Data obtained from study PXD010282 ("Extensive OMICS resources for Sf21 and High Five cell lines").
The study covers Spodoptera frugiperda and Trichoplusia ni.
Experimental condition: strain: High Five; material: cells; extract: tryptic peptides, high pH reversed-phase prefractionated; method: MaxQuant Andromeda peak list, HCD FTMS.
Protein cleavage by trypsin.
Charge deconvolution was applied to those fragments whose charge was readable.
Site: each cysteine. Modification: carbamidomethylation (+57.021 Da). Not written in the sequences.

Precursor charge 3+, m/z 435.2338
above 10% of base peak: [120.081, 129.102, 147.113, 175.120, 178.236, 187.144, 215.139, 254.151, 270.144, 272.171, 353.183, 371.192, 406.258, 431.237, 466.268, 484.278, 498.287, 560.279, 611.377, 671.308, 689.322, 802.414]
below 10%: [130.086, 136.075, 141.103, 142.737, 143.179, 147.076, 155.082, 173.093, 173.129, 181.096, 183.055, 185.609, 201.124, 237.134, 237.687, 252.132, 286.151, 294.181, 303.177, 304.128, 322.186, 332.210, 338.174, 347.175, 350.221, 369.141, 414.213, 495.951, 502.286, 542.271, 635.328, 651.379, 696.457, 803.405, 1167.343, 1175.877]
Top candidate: TISSLIEEQQR
Assignment confidence: 99%
Modifications: none | Theoretical neutral mass: 1302.6779 Da | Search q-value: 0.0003 | Residues the ladder does not order: T1-I2, S3-L5
Labelled peaks: 173.129 is int IS-CO; 175.120 is y1; 187.144 is a2; 201.124 is int IS; 215.139 is b2; 286.151 is y2-NH3; 303.177 is y2; 371.192 is b4-H2O; 414.213 is y3-NH3; 431.237 is y3; 484.278 is b5-H2O; 502.286 is b5; 542.271 is y4-H2O; 560.279 is y4; 671.308 is y5-H2O; 689.322 is y5; 802.414 is y6